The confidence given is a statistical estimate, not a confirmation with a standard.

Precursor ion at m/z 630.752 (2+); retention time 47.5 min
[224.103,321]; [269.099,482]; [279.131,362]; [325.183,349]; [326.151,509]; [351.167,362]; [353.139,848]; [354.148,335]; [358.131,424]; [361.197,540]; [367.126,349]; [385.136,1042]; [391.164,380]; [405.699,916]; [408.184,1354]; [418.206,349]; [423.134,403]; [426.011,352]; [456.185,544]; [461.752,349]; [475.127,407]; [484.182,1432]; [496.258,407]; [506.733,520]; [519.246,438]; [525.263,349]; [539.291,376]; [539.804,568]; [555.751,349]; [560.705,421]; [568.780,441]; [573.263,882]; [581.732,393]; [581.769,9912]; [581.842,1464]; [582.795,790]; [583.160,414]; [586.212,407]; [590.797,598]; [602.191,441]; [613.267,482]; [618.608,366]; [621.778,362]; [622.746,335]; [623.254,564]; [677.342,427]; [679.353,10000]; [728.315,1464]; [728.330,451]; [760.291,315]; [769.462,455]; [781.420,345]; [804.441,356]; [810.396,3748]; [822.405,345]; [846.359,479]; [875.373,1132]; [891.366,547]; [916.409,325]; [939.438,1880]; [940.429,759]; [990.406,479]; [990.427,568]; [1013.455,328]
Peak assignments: {"679.353": "y5", "810.396": "y6", "405.699": "y6++", "939.438": "y7", "418.206": "y3-NH3", "224.103": "b3-H3PO4", "353.139": "b4-H3PO4", "484.182": "b5-H3PO4", "728.315": "b7-H3PO4", "891.366": "b8-H3PO4", "581.769": "precursor-H3PO4++"}
Likeliest peptide: GS(ph)PEMPFYPR
Match probability: 99%
Other candidates: nothing close
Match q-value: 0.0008
Precursor neutral mass: 1259.489 Da
Residues whose order the peaks leave open: G1-P3, P6-R10

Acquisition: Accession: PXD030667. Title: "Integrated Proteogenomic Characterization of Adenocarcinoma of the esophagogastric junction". Source species: Homo sapiens. Digestion protease: trypsin. The experiment used autoflex as its mass spectrometer.